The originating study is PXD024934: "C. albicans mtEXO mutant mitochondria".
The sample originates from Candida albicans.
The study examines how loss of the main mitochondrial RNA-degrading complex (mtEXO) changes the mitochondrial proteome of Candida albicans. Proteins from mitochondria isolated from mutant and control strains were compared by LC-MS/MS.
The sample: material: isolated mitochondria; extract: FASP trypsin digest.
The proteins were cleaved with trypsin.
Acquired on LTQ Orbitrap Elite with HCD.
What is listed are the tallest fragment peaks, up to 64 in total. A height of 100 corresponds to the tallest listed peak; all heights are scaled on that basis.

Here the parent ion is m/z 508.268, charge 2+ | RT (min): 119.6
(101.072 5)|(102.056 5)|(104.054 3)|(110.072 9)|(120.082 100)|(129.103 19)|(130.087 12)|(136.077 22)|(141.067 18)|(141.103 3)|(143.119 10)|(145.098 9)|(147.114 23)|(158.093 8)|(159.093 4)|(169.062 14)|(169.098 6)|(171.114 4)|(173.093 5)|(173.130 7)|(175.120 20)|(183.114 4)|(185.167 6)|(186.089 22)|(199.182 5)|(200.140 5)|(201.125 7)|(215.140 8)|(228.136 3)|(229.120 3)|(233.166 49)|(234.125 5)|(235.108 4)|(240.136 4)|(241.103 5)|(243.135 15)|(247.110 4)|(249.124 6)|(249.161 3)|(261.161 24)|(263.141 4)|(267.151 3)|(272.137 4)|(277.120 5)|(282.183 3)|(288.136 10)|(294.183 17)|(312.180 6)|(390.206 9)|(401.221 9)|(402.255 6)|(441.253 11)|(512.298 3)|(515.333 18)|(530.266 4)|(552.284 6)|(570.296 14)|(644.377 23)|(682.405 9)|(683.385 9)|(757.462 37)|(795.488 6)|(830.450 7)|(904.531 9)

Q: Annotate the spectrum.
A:
imm. E	102.056
imm. F	120.082
y1-H2O	129.103
y1-NH3	130.087
y1	147.114
a2	158.093
b2-NH3	169.062
b2	186.089
y2	294.183
int FIE	390.206
y3	441.253
y4-H2O	552.284
y4	570.296
y5	683.385
y6	830.450

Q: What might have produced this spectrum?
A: ANFIEFFK 99%

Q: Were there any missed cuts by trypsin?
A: No missed cleavages.

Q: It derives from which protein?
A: Hym1p (HYM1, Q5AHK0), residues 299 to 306.